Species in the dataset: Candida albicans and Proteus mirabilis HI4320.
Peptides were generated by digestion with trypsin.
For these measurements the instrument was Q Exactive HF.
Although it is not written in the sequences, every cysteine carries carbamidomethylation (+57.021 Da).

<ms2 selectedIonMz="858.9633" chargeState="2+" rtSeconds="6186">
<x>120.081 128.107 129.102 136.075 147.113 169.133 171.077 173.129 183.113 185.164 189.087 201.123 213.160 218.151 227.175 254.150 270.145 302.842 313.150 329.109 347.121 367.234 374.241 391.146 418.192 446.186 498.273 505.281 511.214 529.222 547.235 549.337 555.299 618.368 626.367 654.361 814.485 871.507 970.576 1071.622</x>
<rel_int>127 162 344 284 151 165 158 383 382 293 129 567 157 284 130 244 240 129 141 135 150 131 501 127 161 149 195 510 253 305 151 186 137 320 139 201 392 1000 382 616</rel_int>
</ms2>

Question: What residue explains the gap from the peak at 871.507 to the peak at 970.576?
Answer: Spacing 99.069 -> valine (V), residue mass 99.068.

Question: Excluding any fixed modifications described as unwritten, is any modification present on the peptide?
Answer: Nope.

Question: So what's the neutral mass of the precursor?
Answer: 1715.912 Da = 2 × (m/z − 1.00728).

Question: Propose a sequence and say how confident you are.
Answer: VTSSDGVTVGPVLMGVAK (0.99)

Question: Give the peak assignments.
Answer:
ion	m/z
y9	871.507
y11	1071.622
b2	201.123
y5	505.281
y4	374.241
y8	814.485
a2	173.129
b2-H2O	183.113
y10	970.576
y1-H2O	129.102
y6	618.368
b6-H2O	529.222
int. VL-CO	185.164
y2	218.151
int. VGP	254.150
b3-H2O	270.145
int. PVLMG	498.273
int. TS-H2O	171.077
int. VL	213.160
b6	547.235
y1	147.113
int. SSDG	347.121
int. GPVL	367.234
int. TS	189.087
int. TSSD	391.146

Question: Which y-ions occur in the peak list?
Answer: y1, y2, y4, y5, y6, y8, y9, y10 and y11.